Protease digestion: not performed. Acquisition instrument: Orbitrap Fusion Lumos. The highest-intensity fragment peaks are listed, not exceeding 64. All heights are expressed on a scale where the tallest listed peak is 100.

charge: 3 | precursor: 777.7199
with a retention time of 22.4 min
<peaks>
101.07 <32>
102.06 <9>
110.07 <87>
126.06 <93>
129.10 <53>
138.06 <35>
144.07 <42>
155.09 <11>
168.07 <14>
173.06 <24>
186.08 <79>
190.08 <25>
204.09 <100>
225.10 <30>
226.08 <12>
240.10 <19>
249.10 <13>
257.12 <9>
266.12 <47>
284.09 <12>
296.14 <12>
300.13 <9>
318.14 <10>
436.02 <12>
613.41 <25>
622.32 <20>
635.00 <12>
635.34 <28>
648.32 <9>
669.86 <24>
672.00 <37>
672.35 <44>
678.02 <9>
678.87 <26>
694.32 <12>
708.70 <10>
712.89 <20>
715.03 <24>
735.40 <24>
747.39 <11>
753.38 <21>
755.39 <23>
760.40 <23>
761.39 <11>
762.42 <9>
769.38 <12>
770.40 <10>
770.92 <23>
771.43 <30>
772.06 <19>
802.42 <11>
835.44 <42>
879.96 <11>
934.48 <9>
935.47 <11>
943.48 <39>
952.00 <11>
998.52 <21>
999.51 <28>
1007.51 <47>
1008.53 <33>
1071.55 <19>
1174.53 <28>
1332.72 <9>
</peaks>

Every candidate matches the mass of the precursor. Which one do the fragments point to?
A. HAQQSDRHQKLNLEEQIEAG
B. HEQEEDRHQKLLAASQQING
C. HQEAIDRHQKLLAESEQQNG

HQEAIDRHQKLLAESEQQNG, candidate C. Counting the matched b and y ions gives 1 for A, 2 for B and 12 for C.

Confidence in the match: almost certain, 99%
Ions assigned: 101.07 [immonium Q]; 102.06 [immonium E]; 110.07 [immonium H]; 173.06 [y2-NH3]; 190.08 [y2]; 249.10 [b2-NH3]; 266.12 [b2]; 300.13 [y3-H2O]; 318.14 [y3]; 622.32 [b10++]; 669.86 [b11-H2O++]; 678.87 [b11++]; 694.32 [b6]; 735.40 [b12++]; 762.42 [b13-NH3++]; 770.92 [b13++]; 771.43 [b13++ isotope]; 772.06 [precursor-NH3+++]; 835.44 [b14++]; 934.48 [b16-H2O++]; 943.48 [b16++]; 998.52 [b17-H2O++]; 1007.51 [b17++]; 1071.55 [b18++]